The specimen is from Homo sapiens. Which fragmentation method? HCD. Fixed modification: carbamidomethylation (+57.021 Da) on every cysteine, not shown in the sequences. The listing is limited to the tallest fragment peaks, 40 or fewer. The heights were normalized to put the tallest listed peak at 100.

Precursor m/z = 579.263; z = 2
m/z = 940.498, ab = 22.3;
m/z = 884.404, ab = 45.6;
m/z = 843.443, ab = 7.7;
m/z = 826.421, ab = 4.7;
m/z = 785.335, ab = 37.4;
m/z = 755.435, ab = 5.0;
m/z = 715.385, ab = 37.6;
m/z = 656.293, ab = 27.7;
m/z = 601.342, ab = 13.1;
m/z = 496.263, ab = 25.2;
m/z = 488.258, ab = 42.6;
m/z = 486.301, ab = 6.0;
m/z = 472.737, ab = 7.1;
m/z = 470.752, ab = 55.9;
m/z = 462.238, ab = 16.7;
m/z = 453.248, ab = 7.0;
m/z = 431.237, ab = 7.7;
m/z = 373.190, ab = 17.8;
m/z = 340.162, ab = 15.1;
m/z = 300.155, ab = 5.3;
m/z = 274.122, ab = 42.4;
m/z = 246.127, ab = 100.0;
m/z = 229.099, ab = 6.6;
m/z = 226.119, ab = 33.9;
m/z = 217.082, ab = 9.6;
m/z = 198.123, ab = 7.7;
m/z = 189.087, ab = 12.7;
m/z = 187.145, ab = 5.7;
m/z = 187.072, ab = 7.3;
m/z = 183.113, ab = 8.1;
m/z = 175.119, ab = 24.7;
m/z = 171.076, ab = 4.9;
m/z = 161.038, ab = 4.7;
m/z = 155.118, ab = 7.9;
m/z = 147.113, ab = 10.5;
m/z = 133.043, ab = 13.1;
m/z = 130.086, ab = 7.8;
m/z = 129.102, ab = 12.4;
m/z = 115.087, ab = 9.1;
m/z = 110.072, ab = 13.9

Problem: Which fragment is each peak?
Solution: 175.12 -> y1 +R | 496.26 -> y4 +PSH | 656.29 -> y5 +C | 785.34 -> y6 +E | 884.40 -> y7 +V | 274.12 -> b2 +CL | 373.19 -> b3 +V | 133.04 -> a1 | 246.13 -> a2 | 110.07 -> immonium H

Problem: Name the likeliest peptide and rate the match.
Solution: CLVECPSHR (confident)

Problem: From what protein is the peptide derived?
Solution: Mucin-2 (MUC2, Q02817), residues 4868 to 4876.

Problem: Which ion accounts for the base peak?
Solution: The peak at m/z 246.127 comes from a2, that is, the first 2 residues (CL), charge 1+, minus CO.

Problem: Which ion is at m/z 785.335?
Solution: The peak at m/z 785.335 is y6: the last 6 residues (ECPSHR), charge 1+.